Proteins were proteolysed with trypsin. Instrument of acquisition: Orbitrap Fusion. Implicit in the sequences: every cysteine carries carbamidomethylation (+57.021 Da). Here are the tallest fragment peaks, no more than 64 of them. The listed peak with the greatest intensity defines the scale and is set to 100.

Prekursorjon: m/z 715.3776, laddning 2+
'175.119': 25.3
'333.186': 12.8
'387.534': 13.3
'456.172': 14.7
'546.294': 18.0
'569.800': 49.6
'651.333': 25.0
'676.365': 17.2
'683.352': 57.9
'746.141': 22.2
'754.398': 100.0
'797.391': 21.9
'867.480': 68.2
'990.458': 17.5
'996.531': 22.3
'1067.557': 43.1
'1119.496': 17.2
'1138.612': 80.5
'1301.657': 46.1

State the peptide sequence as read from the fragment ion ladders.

The precursor sits at m/z 715.3776 with charge 2+, so the neutral mass is 1428.741 Da.

y series read C-terminus first; origin at water plus a proton (19.018):
y1 175.119: +156.101 = R
y3 333.186: +158.067 = maybe A + S, or G + T; order not shown
y5 546.294: +213.108 = maybe G + R, or N + V; order not shown
y6 683.352: +137.058 = H
y7 754.398: +71.046 = A
y8 867.480: +113.082 = L/I
y9 996.531: +129.051 = E
y10 1067.557: +71.026 = A
y11 1138.612: +71.055 = A
y12 1301.657: +163.045 = Y
Spacing between the final y ion and MH+: 128.09 = K

These singly charged ions give only part of the sequence: KYAAELAH{213.108}{158.067}R. I and L are not distinguished.

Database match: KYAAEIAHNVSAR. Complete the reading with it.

The gap of 213.108 is NV, calculated 213.111.
The gap of 158.067 is SA, calculated 158.069.
Calculated mass 1428.747 Da; observed 1428.741 Da.

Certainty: fairly high
Interpreted peaks:
  175.119 y1+
  333.186 y3+
  546.294 y5+
  683.352 y6+
  754.398 y7+
  867.480 y8+
  996.531 y9+
  1067.557 y10+
  1138.612 y11+
  569.800 y11++
  1301.657 y12+
  651.333 y12++
  676.365 b6+